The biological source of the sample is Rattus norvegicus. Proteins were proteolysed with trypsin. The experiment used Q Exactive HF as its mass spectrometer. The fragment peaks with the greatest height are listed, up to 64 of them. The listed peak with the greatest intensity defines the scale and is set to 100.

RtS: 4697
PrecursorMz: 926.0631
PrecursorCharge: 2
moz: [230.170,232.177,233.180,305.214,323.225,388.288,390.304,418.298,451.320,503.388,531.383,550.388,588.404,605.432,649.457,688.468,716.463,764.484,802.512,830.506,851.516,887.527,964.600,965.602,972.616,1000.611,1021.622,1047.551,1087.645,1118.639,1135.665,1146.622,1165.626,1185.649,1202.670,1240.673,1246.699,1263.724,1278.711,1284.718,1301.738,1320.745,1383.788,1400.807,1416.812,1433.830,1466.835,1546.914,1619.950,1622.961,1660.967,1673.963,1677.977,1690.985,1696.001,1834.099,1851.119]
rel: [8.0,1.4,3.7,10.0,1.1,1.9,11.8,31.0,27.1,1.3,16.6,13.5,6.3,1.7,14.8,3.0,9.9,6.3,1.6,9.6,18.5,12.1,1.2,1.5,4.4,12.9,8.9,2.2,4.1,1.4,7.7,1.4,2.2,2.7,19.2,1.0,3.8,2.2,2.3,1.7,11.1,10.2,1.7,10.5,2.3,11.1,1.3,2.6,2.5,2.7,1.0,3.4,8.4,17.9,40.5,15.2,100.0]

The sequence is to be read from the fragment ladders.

Taking the precursor at m/z 926.0631 with its charge of 2+, we get a neutral mass of 1850.112 Da.

Start at 19.018 (water plus a proton) and follow the y series from the C-terminus:
y1 451.320: +432.302 = K(+304.21)
y2 550.388: +99.068 = V
y3 649.457: +99.069 = V
y4 764.484: +115.027 = D
y5 851.516: +87.032 = S
y6 964.600: +113.084 = L/I
y7 1021.622: +57.022 = G
y8 1135.665: +114.043 = N
y9 1263.724: +128.059 = Q
y10 1320.745: +57.021 = G
y11 1433.830: +113.085 = L/I
MH+ minus the last y ion: 417.29 = L/I with the terminal +304.21

b ions: N-terminus first, starting mass one proton (1.007):
b1 418.298: +417.291 = L/I with the terminal +304.21
b2 531.383: +113.085 = L/I
b3 588.404: +57.021 = G
b4 716.463: +128.059 = Q
b5 830.506: +114.043 = N
b6 887.527: +57.021 = G
b7 1000.611: +113.084 = L/I
b8 1087.645: +87.034 = S
b9 1202.670: +115.025 = D
b10 1301.738: +99.068 = V
b11 1400.807: +99.069 = V
Last b -> MH+ - H2O (whole peptide): 432.30 = K(+304.21)

The matched peptide reads (tmtpro)-ILGQNGISDVVK(tmtpro) and has a calculated mass of 1850.112 Da. The mass differences alone cannot distinguish L from I.

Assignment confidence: 99%
Fragment assignments: 1851.12 = p, 418.30 = b1, 451.32 = y1, 1202.67 = b9, 851.52 = y5, 531.38 = b2, 649.46 = y3, 550.39 = y2, 1000.61 = b7, 887.53 = b6, 390.30 = a1, 1301.74 = b10, 1433.83 = y11, 1400.81 = b11, 1320.75 = y10, 305.21 = intact tag, 716.46 = b4, 830.51 = b5, 1021.62 = y7, 1135.67 = y8, 764.48 = y4, 588.40 = b3, 972.62 = a7, 1087.65 = b8, 1246.70 = y9-NH3, 688.47 = a4, 1185.65 = b9-NH3, 1416.81 = y11-NH3, 1263.72 = y9, 1383.79 = b11-NH3, 1284.72 = b10-NH3, 802.51 = a5, 1118.64 = y8-NH3, 503.39 = a2, 964.60 = y6